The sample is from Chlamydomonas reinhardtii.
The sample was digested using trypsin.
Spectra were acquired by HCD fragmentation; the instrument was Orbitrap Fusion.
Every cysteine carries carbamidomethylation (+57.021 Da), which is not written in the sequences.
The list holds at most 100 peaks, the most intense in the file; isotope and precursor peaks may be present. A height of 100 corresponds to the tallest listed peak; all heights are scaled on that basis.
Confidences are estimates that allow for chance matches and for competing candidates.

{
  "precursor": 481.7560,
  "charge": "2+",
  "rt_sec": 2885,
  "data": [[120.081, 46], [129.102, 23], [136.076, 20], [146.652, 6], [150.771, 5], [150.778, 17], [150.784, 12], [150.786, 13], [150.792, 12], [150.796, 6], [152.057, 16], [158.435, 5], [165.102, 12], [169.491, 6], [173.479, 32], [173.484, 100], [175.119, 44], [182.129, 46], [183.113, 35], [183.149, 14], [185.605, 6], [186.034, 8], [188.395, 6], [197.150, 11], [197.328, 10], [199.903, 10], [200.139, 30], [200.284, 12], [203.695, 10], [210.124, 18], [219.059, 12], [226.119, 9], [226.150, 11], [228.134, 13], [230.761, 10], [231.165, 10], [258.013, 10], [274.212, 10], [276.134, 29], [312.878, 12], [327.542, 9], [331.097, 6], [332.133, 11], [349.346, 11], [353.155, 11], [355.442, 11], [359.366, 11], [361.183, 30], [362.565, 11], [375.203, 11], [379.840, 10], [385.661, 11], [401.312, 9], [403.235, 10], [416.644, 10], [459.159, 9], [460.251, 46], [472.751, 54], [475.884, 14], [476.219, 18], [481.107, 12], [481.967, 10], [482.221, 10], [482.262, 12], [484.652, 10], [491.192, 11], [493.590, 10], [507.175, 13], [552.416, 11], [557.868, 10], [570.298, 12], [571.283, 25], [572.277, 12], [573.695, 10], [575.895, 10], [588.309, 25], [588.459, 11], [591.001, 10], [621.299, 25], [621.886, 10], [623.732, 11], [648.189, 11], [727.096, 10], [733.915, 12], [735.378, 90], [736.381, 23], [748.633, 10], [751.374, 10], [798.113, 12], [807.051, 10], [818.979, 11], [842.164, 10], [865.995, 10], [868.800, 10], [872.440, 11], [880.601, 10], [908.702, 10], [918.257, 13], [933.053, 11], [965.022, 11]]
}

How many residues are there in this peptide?
Length: 8 residues.

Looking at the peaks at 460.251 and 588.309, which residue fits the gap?
The observed gap, 128.058, agrees with the residue mass of glutamine (Q), 128.059.

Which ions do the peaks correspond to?
175.119 y1 +R, 361.183 y3 +AD, 460.251 y4 +V, 588.309 y5 +Q, 735.378 y6 +F, 228.134 b2 +QV, 375.203 b3 +F, 570.298 y5-H2O, 571.283 y5-NH3, 210.124 b2-H2O, 200.139 a2, 472.751 precursor-H2O^2+, 120.081 F immonium, 736.381 y6 iso1

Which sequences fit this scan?
  QVFQVADR - 99%